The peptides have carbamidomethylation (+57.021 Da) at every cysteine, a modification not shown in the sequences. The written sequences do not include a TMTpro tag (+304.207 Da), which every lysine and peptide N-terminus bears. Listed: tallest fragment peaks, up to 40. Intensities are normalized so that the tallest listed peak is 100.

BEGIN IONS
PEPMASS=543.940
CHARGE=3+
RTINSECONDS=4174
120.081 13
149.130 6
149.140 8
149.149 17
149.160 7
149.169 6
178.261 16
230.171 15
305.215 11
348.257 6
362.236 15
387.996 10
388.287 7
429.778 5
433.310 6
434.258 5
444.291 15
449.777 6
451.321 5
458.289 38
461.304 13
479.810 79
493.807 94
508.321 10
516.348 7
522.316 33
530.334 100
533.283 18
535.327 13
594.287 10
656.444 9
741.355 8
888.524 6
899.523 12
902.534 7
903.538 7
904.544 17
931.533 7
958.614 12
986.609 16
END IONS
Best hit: ECFLQDPFNR, probability 90%
Formula: C66[13C]7H109N17[15N]2O21S | Protein: Mitochondrial intermediate peptidase (Mipep, A6H611) | Protein positions: 646-655 | Order not shown by the fragments: L4-D6, P7-R10
Fragment ions: immonium F = 120.081, tag ion = 305.215, b1 = 434.258, y4 = 533.283, b2 = 594.287, b3 = 741.355

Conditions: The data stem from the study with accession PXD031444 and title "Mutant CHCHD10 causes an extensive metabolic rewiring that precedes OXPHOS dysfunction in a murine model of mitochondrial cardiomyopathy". Sample organism: Mus musculus. Sample conditions: material: heart. enzyme=trypsin. Instrument and fragmentation method: Orbitrap Fusion Lumos, HCD.